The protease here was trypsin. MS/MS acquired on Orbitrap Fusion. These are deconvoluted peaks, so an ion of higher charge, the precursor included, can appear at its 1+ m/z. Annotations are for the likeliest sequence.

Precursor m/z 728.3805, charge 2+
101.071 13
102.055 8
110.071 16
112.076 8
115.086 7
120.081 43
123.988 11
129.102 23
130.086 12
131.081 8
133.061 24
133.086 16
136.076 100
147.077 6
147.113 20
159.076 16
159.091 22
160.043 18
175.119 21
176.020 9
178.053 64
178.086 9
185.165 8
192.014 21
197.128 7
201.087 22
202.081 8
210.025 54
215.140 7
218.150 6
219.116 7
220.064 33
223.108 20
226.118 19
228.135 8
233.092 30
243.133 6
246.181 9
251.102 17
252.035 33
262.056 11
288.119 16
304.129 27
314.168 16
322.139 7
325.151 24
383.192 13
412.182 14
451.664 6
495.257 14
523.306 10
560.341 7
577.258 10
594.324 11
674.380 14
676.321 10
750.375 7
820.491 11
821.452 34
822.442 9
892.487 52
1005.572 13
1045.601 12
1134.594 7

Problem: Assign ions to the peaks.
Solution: 102.055 [immonium E], 120.081 [immonium F], 129.102 [y1-H2O], 130.086 [y1-NH3], 136.076 [immonium Y], 147.113 [y1], 223.108 [a2], 233.092 [b2-H2O], 246.181 [y2], 251.102 [b2], 288.119 [internal SAE], 304.129 [b3-H2O], 314.168 [internal AEL], 322.139 [b3], 560.341 [y5], 594.324 [y11-H2O²⁺], 674.380 [y6], 821.452 [y7], 892.487 [y8], 1005.572 [y9]

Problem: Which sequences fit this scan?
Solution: YSAELAFNSNLVK - 0.99